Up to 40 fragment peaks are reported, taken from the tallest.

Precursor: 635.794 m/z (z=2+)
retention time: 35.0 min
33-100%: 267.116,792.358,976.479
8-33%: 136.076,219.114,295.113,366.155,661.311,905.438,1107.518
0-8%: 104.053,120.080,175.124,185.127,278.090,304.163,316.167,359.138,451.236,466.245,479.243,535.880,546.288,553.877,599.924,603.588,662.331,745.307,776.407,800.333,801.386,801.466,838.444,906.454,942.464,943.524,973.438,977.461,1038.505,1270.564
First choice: YMALMDLEER
ID confidence: confident, 99%
Mods: none | Intensity explained: 78% | From protein: Malic enzyme (CEY00_Acc09885, A0A2R6R4B8) | Position in protein: 109-118 | Organism: Actinidia chinensis | Residues whose order the peaks leave open: L7-E8, E9-R10
Fragment assignments: M immonium = 104.053 | Y immonium = 136.076 | int. AL = 185.127 | a2 = 267.116 | b2 = 295.113 | y2 = 304.163 | int. MAL = 316.167 | b3 = 366.155 | y4 = 546.288 | y5 = 661.311 | y6 = 792.358 | y7 = 905.438 | y8 = 976.479 | y9 = 1107.518

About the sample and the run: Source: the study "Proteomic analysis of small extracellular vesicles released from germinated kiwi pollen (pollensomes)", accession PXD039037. Sample species: Actinidia chinensis. Recorded for this sample: material: extracellular vesicles from pollen; treatment: germinated pollen; medium: germination medium (10% sucrose, boric acid, calcium nitrate). Protein cleavage by trypsin. Instrument | TripleTOF 6600.